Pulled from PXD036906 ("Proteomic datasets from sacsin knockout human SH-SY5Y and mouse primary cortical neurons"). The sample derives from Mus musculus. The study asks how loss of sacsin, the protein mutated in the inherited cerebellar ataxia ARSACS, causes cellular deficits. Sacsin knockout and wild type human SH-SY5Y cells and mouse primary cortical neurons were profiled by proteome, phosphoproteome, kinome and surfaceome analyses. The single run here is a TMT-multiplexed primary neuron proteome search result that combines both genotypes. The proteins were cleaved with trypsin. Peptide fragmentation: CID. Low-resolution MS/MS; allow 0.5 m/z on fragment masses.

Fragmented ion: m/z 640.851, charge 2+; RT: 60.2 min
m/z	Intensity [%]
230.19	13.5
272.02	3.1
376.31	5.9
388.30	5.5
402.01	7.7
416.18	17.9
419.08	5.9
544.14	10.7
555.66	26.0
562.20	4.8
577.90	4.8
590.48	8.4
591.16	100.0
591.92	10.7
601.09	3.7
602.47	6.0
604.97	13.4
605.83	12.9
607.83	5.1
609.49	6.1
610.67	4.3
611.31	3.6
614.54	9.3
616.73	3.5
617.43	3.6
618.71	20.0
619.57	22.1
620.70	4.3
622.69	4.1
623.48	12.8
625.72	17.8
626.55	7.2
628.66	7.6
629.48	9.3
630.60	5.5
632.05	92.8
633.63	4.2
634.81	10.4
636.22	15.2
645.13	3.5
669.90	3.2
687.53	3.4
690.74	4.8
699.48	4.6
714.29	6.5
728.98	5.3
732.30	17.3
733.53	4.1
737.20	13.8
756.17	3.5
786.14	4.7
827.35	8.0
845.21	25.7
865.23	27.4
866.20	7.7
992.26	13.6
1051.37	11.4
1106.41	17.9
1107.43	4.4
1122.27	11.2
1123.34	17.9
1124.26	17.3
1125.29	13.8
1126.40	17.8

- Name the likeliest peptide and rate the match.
  1) (tmt)-WQTSIFNR (99%)

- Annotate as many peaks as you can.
  272.02 -> y2-NH3, 416.18 -> b1, 419.08 -> y3-NH3, 544.14 -> b2, 632.05 -> precursor-H2O^2+, 636.22 -> y5, 645.13 -> b3, 714.29 -> b4-H2O, 732.30 -> b4, 737.20 -> y6, 827.35 -> b5-H2O, 845.21 -> b5, 865.23 -> y7, 866.20 -> y7 iso1, 992.26 -> b6, 1106.41 -> b7, 1107.43 -> b7 iso1

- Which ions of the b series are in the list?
  b1, b2, b3, b4, b5, b6 and b7.

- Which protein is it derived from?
  Membrane-bound transcription factor site-2 protease (Mbtps2, Q8CHX6), residues 52 to 59.